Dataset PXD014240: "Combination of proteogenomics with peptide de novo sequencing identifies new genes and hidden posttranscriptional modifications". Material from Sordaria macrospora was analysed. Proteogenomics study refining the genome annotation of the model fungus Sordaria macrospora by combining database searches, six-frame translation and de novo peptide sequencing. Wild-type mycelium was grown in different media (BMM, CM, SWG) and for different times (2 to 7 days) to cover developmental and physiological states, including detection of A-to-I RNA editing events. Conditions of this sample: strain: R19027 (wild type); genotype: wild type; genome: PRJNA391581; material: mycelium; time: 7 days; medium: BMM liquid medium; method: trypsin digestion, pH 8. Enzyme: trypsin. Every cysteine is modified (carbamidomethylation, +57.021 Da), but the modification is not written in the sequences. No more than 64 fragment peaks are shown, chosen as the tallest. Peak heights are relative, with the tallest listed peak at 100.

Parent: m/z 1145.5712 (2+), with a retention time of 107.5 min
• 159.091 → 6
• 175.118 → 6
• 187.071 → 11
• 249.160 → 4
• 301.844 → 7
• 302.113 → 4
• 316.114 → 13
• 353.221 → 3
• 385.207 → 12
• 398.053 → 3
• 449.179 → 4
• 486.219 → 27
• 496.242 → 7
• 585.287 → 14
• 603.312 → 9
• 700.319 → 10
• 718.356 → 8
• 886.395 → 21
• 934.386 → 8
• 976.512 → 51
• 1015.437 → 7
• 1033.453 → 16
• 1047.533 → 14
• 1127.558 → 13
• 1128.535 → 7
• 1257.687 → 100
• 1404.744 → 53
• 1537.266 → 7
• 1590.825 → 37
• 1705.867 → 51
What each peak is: 175.118 is y_1; 603.312 is y_6; 976.512 is y_9; 1257.687 is y_12; 1404.744 is y_13; 1590.825 is y_14; 1705.867 is y_15; 187.071 is b_2; 316.114 is b_3; 486.219 is b_5; 585.287 is b_6; 700.319 is b_7; 886.395 is b_8; 1033.453 is b_9; 1015.437 is b_9-H2O; 1128.535 is b_10-H2O; 302.113 is internal DW; 385.207 is internal LGVD; 449.179 is internal DWF; 159.091 is immonium W
Peptide: DAELGVDWFIPAPYIGSQGVR
Probability: 90%
Modified residues: none
Calculated mass: 2289.1430 Da
Bond coverage: 10 of 20
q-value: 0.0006
From protein: Cytochrome P450 (SMACR_05258, A0A8S8ZUG8)
Position in protein: 567-587
Precursor neutral mass: 2289.128 Da
Residues whose order the peaks leave open: D1-A2, L4-G5, I10-A12, P13-I15, G16-V20